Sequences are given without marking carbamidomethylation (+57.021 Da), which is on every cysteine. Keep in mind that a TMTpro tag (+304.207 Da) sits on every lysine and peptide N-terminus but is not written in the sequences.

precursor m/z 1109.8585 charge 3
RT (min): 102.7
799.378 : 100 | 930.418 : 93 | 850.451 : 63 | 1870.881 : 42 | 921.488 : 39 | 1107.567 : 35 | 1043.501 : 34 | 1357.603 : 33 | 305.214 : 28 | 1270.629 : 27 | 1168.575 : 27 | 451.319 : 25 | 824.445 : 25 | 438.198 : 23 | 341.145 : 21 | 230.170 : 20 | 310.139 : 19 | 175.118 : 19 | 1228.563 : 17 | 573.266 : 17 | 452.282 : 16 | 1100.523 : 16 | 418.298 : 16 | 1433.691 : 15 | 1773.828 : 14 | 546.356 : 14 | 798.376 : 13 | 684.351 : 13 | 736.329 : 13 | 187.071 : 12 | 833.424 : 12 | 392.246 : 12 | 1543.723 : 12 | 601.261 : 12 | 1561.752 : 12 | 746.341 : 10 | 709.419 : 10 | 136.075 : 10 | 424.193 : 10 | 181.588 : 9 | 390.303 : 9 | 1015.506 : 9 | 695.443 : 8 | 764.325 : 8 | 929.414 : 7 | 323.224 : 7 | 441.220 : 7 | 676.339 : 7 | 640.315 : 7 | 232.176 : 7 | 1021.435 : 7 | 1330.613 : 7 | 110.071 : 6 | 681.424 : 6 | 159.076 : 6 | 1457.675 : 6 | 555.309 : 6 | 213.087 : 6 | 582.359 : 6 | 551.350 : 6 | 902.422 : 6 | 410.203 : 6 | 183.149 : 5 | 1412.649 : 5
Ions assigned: 110.071 = Imm-H, 136.075 = Imm-Y, 159.076 = internal GE-CO, 175.118 = y1, 187.071 = internal GE, 213.087 = internal PD, 305.214 = cleaved tag, 310.139 = internal PPD, 341.145 = internal PDQ, 392.246 = b1, 424.193 = y3-NH3, 438.198 = internal PPDQ, 441.220 = y3, 555.309 = b2, 601.261 = internal PPDQY, 640.315 = y5, 676.339 = internal PLAQHE, 684.351 = b3, 764.325 = internal PPDQYY, 799.378 = b4, 833.424 = y7-NH3, 850.451 = y7, 902.422 = a5, 921.488 = y8, 930.418 = b5, 1015.506 = a6, 1043.501 = b6, 1100.523 = b7, 1107.567 = y9, 1270.629 = y10, 1433.691 = y11, 1457.675 = b10, 1561.752 = y12, 1773.828 = y14, 1870.881 = y15
What it could be: {"SYEDMIGEEVPPDQYYWAPLAQHER": "near certain, 99%"}
Modified residues: only the fixed ones; Precursor error: +0.7 ppm; Explained intensity: 68%; Precursor neutral mass: 3326.554 Da

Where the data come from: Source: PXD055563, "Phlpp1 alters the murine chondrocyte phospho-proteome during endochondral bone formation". The sample originates from Mus musculus. Sample conditions: material: chondrocytes; extract: total protein (unenriched); fraction: 04. The sample was digested using trypsin. Data were collected on Orbitrap Fusion Lumos.